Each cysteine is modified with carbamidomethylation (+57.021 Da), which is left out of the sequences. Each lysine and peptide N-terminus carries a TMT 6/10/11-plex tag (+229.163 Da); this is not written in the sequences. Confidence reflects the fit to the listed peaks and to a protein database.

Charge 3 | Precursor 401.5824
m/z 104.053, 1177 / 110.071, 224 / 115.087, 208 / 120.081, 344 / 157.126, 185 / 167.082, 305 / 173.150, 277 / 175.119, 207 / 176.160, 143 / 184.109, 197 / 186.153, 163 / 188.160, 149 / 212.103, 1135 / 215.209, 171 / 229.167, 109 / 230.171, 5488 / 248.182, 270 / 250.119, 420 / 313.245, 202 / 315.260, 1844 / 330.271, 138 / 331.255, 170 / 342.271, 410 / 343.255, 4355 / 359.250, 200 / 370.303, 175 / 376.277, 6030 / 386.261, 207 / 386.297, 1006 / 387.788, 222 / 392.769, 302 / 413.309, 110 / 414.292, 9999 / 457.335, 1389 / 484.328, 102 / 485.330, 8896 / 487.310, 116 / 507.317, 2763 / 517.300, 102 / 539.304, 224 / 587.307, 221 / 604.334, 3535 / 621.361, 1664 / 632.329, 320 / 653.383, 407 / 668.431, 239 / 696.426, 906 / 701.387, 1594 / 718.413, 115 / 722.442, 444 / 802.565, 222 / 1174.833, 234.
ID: IAAPNMK (0.99)
Mods: only the fixed ones
Molecular formula: C48[13C]8H97N11[15N]2O13S
Backbone bonds with an ion: 6 of 6
Protein's organism: Homo sapiens
Order not shown by the fragments: none
Matched peaks: b2 at 414.292, b3 at 485.330, y1 at 376.277, cleaved tag at 230.171, b1 at 343.255, y3-NH3 at 604.334, y2 at 507.317, a1 at 315.260, y3 at 621.361, y4-NH3 at 701.387, a3 at 457.335, M immonium at 104.053, PN internal at 212.103, a2 at 386.297, b5 at 696.426, a5 at 668.431, y1-NH3 at 359.250, PN-CO internal at 184.109, y4 at 718.413

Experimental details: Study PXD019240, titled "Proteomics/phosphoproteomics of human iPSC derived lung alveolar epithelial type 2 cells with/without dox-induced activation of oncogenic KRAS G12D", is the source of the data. The material is from Homo sapiens. The sample: strain: iPSC line with NKX2-1 GFP and SFTPC tdTomato reporters; material: iPSC-derived alveolar epithelial type 2 cells; genotype: doxycycline-inducible KRAS G12D in AAVS1; extract: whole proteome; tmt mix: doxycycline vs vehicle. Enzyme used for proteolysis: trypsin. The instrument in this experiment was Q Exactive HF-X. Where isotope peaks gave a fragment's charge, it was converted to its singly charged m/z.